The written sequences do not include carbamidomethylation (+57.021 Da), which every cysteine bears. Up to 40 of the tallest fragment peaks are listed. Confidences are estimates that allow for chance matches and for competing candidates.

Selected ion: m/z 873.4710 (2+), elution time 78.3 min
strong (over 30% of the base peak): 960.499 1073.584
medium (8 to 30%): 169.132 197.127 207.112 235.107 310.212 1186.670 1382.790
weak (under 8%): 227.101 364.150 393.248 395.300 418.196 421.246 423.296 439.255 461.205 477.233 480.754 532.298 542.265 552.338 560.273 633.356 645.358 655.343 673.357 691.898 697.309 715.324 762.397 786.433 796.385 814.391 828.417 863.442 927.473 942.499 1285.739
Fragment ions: 633.356 -> y6, 762.397 -> y7, 863.442 -> y8, 960.499 -> y9, 480.754 -> y9^2, 1073.584 -> y10, 1186.670 -> y11, 1285.739 -> y12, 1382.790 -> y13, 691.898 -> y13^2, 235.107 -> b2, 364.150 -> b3, 461.205 -> b4, 560.273 -> b5, 673.357 -> b6, 786.433 -> b7, 942.499 -> y9-18, 542.265 -> b5-18, 655.343 -> b6-18, 207.112 -> a2, 645.358 -> a6, 169.132 -> int(PV-28), 197.127 -> int(PV), 227.101 -> int(EP), 310.212 -> int(PVI), 423.296 -> int(PVIL), 439.255 -> int(EPVI)
Assignment: SFEPVILPTETSQAVK (0.99)
Precursor error: +1.6 ppm
Share of listed intensity explained: 90%
Bonds covered: 9 of 15
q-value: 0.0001
Source protein: Mechanosensitive ion channel protein 2, chloroplastic-like (KIW84_022986, A0A9D4YHN9)
Residues: 177-192
Measured neutral mass: 1744.927 Da

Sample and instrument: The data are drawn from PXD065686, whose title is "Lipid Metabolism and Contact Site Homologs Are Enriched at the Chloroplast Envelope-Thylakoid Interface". Species sampled: Lathyrus oleraceus. Sample conditions: material: chloroplast membrane fraction; extract: sucrose gradient membrane fraction, in-gel tryptic digest. Cleaved with trypsin. Which instrument? Orbitrap Eclipse.